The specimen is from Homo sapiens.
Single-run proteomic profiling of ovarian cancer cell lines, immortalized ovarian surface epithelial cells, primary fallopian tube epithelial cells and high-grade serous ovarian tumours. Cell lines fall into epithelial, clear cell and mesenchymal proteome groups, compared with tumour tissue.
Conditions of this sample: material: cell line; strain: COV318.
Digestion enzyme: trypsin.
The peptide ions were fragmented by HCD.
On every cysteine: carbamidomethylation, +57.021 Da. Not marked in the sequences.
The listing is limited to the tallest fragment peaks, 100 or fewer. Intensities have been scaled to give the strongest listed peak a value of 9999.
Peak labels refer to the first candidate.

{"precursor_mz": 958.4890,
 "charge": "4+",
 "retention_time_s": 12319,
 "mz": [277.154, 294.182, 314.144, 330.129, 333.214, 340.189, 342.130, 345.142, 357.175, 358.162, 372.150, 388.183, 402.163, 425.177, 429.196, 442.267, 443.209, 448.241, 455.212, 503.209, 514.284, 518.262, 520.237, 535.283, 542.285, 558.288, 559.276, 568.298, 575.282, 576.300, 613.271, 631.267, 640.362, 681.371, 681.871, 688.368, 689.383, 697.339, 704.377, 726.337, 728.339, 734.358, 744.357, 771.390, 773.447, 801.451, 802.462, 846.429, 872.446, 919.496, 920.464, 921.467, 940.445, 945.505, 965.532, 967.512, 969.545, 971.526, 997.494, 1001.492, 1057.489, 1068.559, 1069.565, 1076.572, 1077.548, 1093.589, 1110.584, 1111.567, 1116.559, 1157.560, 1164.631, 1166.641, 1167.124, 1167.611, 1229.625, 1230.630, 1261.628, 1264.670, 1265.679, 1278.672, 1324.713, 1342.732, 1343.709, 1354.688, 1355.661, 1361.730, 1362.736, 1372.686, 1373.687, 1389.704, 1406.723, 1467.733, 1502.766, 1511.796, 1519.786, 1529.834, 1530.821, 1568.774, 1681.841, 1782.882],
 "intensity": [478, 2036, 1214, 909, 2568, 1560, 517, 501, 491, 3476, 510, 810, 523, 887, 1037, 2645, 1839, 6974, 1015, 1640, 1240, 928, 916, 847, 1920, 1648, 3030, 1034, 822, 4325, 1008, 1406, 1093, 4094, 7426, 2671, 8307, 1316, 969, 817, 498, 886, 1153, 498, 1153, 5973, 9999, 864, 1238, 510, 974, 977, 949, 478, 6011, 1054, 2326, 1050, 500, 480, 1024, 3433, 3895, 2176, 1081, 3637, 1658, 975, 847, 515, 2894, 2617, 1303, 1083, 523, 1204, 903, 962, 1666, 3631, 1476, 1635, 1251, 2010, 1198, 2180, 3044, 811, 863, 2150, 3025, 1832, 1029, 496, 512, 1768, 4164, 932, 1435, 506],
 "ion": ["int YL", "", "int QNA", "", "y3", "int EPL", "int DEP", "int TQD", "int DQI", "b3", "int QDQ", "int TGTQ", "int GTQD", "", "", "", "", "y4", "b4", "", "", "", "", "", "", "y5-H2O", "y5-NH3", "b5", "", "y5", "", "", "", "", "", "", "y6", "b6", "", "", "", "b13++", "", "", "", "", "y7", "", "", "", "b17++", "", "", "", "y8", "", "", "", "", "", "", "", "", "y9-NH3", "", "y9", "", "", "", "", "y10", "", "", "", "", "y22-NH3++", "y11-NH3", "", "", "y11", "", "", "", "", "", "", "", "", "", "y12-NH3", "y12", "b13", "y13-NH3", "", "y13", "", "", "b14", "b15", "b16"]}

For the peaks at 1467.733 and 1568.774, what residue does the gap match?
The residue mass of threonine (T) is 101.048, which matches the gap of 101.041.

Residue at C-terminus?
Lysine (K).

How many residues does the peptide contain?
Peptide length = 34 residues.

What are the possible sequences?
IDEPLEGSEDRIITITGTQDQIQNAQYLLQN[Deamidated]SVK
Confidence in the match: confident